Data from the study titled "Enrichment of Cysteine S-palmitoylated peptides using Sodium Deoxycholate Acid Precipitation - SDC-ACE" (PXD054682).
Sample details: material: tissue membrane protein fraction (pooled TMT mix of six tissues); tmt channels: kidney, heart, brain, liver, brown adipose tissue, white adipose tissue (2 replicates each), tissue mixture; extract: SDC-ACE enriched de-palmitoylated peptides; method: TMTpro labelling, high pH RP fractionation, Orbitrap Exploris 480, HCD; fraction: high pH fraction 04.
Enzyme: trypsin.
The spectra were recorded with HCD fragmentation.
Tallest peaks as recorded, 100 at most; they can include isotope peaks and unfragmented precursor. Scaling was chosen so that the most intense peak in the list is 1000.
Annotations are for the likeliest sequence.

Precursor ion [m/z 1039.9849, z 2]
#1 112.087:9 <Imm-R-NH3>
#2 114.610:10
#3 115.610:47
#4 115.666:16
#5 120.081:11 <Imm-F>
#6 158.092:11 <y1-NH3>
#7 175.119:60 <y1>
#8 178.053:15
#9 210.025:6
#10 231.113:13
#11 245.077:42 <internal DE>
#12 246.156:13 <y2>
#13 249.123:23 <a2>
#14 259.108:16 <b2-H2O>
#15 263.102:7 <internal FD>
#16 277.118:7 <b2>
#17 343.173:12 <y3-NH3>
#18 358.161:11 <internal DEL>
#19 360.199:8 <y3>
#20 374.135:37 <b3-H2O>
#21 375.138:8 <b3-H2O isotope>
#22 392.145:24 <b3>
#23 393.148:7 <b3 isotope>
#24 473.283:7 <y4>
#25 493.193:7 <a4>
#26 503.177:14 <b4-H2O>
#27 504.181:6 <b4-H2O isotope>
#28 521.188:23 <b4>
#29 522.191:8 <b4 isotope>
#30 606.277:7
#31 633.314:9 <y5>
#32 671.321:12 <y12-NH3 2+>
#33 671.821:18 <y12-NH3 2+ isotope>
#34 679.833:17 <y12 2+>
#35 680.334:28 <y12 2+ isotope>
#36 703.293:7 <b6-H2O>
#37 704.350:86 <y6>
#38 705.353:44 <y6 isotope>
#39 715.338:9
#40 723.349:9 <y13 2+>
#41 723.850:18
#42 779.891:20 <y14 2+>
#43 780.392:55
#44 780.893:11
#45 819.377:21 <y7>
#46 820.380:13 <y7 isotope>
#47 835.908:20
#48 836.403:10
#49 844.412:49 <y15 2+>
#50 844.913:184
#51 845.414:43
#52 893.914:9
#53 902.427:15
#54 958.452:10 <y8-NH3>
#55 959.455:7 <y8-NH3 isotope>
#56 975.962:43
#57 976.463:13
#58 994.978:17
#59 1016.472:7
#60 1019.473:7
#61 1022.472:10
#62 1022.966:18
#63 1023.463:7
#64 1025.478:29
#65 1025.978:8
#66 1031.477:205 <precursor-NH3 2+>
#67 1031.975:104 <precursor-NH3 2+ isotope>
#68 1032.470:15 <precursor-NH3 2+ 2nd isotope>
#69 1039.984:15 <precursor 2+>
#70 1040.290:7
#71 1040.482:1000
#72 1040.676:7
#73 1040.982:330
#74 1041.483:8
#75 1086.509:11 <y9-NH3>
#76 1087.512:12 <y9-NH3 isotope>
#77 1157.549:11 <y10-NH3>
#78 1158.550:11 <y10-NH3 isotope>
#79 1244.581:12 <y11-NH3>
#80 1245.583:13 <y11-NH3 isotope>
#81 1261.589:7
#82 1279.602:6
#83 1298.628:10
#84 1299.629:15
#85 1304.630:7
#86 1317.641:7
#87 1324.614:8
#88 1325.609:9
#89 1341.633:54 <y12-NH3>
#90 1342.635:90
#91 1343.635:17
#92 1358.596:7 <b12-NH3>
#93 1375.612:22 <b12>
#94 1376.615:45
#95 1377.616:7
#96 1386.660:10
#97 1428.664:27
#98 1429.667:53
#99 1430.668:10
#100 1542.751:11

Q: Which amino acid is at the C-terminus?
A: Arginine (R).

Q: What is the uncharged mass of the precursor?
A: 2077.955 Da, calculated as (m/z − 1.00728) × 2.

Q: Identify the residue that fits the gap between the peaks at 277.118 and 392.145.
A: The residue matching the gap of 115.027 is aspartate (D), residue mass 115.027.

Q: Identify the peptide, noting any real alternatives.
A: EFDELSPSAQRDAC[Carbamidomethyl]LNAR (99%)

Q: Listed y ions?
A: y1, y2, y3, y4, y5, y6, y7, y12, y13, y14 and y15.